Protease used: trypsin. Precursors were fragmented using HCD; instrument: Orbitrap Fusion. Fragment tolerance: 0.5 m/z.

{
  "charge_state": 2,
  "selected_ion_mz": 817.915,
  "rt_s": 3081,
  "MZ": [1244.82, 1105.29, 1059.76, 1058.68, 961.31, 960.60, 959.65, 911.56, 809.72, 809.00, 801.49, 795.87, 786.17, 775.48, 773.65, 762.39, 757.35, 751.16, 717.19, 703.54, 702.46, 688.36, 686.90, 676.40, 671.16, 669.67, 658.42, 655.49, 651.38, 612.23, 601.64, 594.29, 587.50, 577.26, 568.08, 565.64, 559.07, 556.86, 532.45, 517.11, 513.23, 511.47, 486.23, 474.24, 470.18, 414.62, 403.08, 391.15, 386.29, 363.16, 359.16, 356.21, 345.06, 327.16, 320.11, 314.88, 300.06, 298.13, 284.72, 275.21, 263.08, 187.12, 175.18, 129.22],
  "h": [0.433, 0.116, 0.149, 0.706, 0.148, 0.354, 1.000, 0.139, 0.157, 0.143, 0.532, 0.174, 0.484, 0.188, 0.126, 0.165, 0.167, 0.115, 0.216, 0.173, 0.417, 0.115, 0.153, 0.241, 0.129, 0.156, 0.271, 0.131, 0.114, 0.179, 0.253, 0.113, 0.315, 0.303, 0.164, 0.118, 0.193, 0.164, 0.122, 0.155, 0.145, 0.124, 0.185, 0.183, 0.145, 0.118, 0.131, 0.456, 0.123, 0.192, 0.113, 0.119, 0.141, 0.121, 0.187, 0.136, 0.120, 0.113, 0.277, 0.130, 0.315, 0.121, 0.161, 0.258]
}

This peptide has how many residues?
Peptide length = 15 residues.

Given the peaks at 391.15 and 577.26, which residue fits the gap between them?
Gap: 186.11 | Match: tryptophan (W) | Residue mass: 186.08

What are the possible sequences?
M(ox)DGAWVGSIDIAQKK
Confidence: 0.99

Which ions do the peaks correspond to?
* 275.21 = y2
* 474.24 = y4
* 587.50 = y5
* 702.46 = y6
* 959.65 = y9
* 1058.68 = y10
* 1244.82 = y11
* 686.90 = y13²⁺
* 263.08 = b2
* 320.11 = b3
* 391.15 = b4
* 577.26 = b5
* 676.40 = b6
* 386.29 = y3-NH3
* 363.16 = a4
* 658.42 = y12²⁺ or b6-H2O
* 809.00 = prec-H2O²⁺
* 703.54 = y6 isotope
* 960.60 = y9 isotope
* 1059.76 = y10 isotope